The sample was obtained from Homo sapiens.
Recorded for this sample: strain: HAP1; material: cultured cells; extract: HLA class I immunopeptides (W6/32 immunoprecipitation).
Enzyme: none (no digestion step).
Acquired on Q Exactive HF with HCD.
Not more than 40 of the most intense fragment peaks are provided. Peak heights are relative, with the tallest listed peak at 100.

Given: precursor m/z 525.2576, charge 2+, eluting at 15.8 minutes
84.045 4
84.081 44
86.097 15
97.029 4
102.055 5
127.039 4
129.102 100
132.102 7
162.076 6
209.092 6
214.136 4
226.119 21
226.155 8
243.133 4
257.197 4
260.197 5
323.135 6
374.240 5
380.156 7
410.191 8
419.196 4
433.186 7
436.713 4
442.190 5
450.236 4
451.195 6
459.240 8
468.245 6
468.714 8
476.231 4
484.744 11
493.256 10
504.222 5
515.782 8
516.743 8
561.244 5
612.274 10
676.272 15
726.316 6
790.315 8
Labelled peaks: y1+ +L (132.102) | y2+ +K (260.197) | y3+ +N (374.240) | b3+ +REM(ox) (433.186) | b4+ +A (504.222) | b5+ +G (561.244) | b6+ +D (676.272) | b7+ +N (790.315) | b6-CH4SO+ (612.274) | b7-CH4SO+ (726.316) | b8-NH3++ (451.195) | a4+ (476.231) | prec-CH4SO++ (493.256) | prec-NH3++ (516.743) | imm(E-H2O) (84.045) | imm(K-NH3) (84.081) | imm(L/I) (86.097) | imm(E) (102.055)
Best match: REM(ox)AGDNKL [0.99]
Modified residues: oxidation on M3
Formula: C41H72N14O16S
Share of listed intensity explained: 41%
Backbone bonds with an ion: 6 of 8
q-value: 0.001
Protein match: Stress-70 protein, mitochondrial (HSPA9, P38646)
Organism: Homo sapiens
Measured neutral mass: 1048.501 Da
Stretches of unproven order: R1-M3